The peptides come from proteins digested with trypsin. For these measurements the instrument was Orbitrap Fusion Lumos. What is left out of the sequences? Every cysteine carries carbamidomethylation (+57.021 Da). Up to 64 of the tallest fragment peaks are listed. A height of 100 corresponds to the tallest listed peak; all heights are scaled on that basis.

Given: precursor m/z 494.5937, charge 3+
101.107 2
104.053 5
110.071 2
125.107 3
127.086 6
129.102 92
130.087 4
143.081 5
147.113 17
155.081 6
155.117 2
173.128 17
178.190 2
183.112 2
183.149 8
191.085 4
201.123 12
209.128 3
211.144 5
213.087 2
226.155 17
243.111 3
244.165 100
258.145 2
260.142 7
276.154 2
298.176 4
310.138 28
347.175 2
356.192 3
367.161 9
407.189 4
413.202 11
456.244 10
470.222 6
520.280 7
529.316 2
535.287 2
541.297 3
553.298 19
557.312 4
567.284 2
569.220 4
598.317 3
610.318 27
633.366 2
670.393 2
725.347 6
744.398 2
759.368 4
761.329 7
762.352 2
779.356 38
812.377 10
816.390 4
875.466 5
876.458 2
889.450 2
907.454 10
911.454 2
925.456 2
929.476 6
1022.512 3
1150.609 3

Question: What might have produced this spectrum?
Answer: LSMKPLSDGPPDPK
Confidence: very high

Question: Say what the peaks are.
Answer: 147.11 = y1, 244.17 = y2, 456.24 = y4, 553.30 = y5, 610.32 = y6, 725.35 = y7, 812.38 = y8, 925.46 = y9, 1022.51 = y10, 1150.61 = y11, 201.12 = b2, 557.31 = b5, 670.39 = b6, 929.48 = b9, 129.10 = y1-H2O, 130.09 = y1-NH3, 226.16 = y2-H2O, 535.29 = y5-H2O, 907.45 = y9-H2O, 183.11 = b2-H2O, 173.13 = a2, 529.32 = a5, 127.09 = int. GP-CO, 155.08 = int. GP, 183.15 = int. PL-CO, 211.14 = int. PL, 213.09 = int. PD, 260.14 = int. MK, 298.18 = int. PLS, 310.14 = int. PPD, 347.18 = int. SMK, 367.16 = int. DGPP, 407.19 = int. PPDP, 413.20 = int. PLSD, 470.22 = int. PLSDG, 101.11 = K immonium, 104.05 = M immonium

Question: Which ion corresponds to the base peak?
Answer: The ion at m/z 244.165 is y2, corresponding to the last 2 residues (PK), charge 1+.

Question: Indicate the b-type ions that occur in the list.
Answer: b2, b5, b6 and b9.